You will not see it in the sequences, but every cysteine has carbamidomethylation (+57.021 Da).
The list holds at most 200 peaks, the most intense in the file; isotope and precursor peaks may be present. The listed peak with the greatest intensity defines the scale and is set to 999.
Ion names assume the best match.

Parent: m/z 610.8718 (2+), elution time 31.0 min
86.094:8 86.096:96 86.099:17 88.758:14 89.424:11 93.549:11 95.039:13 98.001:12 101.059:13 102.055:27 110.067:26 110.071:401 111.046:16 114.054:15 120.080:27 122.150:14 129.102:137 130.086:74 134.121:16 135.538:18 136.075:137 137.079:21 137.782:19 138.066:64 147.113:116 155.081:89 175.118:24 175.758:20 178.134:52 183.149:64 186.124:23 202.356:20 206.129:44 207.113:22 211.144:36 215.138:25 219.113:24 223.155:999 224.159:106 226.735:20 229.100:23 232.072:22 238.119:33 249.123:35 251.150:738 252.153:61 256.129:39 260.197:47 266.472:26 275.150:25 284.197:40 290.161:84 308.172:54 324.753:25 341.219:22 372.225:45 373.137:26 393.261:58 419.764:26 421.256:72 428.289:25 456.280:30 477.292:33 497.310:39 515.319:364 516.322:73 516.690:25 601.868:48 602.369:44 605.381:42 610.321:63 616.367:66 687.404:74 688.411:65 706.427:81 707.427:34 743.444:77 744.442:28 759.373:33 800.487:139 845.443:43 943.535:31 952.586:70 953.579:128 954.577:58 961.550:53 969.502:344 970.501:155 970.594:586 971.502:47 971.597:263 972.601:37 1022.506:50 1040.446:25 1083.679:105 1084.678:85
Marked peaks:
y1: 147.113
y2: 260.197
y5: 515.319
y6: 616.367
y7: 687.404
y8: 800.487
y10: 970.594
y11: 1083.679
b2: 251.150
b3: 308.172
b4: 421.256
b6: 605.381
b7: 706.427
b10: 961.550
y1-H2O: 129.102
y1-NH3: 130.086
y5-H2O: 497.310
y10-H2O: 952.586
y10-NH3^2: 477.292
b3-H2O: 290.161
b10-H2O: 943.535
a2: 223.155
a4: 393.261
parent-H2O^2: 601.868
int PG: 155.081
int TI: 215.138
int TPG-H2O: 238.119
int TPG: 256.129
int IGI: 284.197
imm L/I: 86.096
imm H: 110.071
a2 M+1: 224.159
b2 M+1: 252.153
y5 M+1: 516.322
parent-H2O^2 M+1: 602.369
y7 M+1: 688.411
b7 M+1: 707.427
y10 M+1: 971.597
y10 M+2: 972.601
y11 M+1: 1084.678
Candidates:
1. HIGILATPGTIK (very high, 99%)
Mods: none; Elemental formula: C56H97N15O15; Theoretical neutral mass: 1219.7289 Da; Mass error: +0.2 ppm; Bond coverage: 9 of 11; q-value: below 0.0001; Protein: Glutamate racemase (murI, A0A2D3L6E5); Protein's organism: Prevotella intermedia; Measured neutral mass: 1219.729 Da; Order not shown by the fragments: P8-T10

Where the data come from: The sample originates from Prevotella intermedia ATCC 25611 = DSM 20706. The sample: strain: ATCC 25611. The peptides result from digestion with trypsin. Spectra from Orbitrap Fusion Lumos.